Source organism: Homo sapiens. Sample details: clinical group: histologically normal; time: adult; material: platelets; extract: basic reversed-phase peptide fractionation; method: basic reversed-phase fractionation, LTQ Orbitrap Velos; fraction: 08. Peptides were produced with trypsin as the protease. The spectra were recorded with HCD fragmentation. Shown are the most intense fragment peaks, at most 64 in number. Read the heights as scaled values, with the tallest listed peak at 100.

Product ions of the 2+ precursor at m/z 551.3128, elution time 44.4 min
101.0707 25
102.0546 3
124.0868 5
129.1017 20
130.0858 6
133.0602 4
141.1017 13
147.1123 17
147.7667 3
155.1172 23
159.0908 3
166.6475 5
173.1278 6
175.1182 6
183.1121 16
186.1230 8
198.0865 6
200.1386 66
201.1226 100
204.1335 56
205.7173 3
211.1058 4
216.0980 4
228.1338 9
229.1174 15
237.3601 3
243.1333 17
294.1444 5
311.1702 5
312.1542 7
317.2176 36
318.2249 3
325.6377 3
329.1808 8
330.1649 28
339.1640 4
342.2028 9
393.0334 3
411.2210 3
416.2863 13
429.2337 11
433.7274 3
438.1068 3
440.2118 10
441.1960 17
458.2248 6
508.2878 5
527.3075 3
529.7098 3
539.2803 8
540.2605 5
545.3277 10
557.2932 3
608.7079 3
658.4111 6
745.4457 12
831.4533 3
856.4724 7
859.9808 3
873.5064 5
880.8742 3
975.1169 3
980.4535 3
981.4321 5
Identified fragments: 201.1226 is a2, 204.1335 is y2, 317.2176 is y3, 330.1649 is int. SLE, 101.0707 is imm Q, 129.1017 is y1-H2O, 243.1333 is int. LE, 147.1123 is y1, 229.1174 is b2, 416.2863 is y4, 745.4457 is y7, 429.2337 is int. SLEV, 545.3277 is y5, 342.2028 is int. LEV, 329.1808 is a3, 539.2803 is b5-H2O, 186.1230 is y2-H2O, 856.4724 is y8-NH3, 312.1542 is int. SLE-H2O, 458.2248 is int. QSLE, 198.0865 is int. QS-H2O, 130.0858 is y1-NH3, 658.4111 is y6, 540.2605 is b5-NH3, 873.5064 is y8, 211.1058 is b2-H2O, 339.1640 is b3-H2O, 216.0980 is int. QS, 557.2932 is b5, 102.0546 is imm E
Top candidate: N(deam)IQSLEVIGK
Match confidence: 98%
Other candidates: none close
PTMs: deamidation on N1
Cleavages seen: 8 of 9
Protein's organism: Homo sapiens
Precursor neutral mass: 1100.611 Da
Order not fixed by the main ion series: N1-I2